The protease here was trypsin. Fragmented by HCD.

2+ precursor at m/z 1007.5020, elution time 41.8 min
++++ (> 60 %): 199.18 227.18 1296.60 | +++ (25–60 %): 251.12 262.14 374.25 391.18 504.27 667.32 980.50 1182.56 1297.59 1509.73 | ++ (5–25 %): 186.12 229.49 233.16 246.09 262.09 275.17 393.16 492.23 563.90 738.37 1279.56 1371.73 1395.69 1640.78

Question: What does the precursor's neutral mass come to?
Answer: 2012.989 Da, found by subtracting 1.00728 from the m/z and multiplying the difference by 2.

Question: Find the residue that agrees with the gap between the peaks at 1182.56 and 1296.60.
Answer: Gap 114.04: asparagine (N), residue mass 114.04.

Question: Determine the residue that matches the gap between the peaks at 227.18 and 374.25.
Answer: With a residue mass of 147.07, phenylalanine (F) matches the gap of 147.07.

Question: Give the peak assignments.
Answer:
a2: 199.18
b2: 227.18
MN internal: 246.09
y2: 262.14
b3: 374.25
y3: 391.18
FMN internal: 393.16
FMNV internal: 492.23
y4: 504.27
y5: 667.32
y6: 738.37
y8: 980.50
y10: 1182.56
y11-NH3: 1279.56
y11: 1296.60
y12: 1395.69
y13: 1509.73
y14: 1640.78

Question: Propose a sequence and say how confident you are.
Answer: LIFMNVNSDLEAYIEDK - very high, 99%

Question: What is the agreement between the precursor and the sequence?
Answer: +6.4 ppm, based on a calculated m/z of 1007.4955.

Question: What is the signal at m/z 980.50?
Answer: m/z: 980.50 | Ion: y8 | Description: the last 8 residues (LEAYIEDK), charge 1+

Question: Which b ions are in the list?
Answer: b2 and b3.

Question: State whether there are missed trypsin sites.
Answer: Count: 0.